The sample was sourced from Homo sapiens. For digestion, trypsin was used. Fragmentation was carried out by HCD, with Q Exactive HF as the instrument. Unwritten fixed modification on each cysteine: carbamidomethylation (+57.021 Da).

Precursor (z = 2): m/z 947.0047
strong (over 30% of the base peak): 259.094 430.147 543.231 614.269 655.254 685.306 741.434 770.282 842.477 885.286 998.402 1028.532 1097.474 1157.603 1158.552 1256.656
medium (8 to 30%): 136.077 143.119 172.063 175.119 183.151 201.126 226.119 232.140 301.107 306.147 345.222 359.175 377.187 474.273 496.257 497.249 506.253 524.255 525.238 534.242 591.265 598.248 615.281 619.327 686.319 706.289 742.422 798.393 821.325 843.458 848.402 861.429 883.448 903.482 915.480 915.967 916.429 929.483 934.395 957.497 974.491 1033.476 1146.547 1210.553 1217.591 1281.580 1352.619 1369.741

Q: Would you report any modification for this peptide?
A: Yes. Modification(s): deamidation on Q15.

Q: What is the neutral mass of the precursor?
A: 1891.995 Da = 2 × (m/z − 1.00728).

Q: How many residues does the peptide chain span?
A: A total of 18 residues.

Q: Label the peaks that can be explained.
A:
175.119: y1 +R
232.140: y2 +G
345.222: y3 +I
474.273: y4 +Q[Deamidated]
741.434: y7 +PGI
842.477: y8 +T
957.497: y9 +D
1028.532: y10 +A
1157.603: y11 +E
1256.656: y12 +V
1369.741: y13 +I
377.187: b4
524.255: b5 +F
506.253: y10-NH3++
359.175: b4-H2O
619.327: b6-H2O
496.257: a5
306.147: int. FTG

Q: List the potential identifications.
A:
1. AFTGFIVEADTPGIQ[Deamidated]IGR: 98%

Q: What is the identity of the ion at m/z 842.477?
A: m/z 842.477 = y8; the last 8 residues (TPGIQIGR), charge 1+.

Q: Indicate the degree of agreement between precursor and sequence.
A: The calculated value is m/z 946.9913, and the resulting error is +14.2 ppm.

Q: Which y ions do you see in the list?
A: y1, y2, y3, y4, y7, y8, y9, y10, y11, y12 and y13.

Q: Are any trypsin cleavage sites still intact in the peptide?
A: The peptide contains none.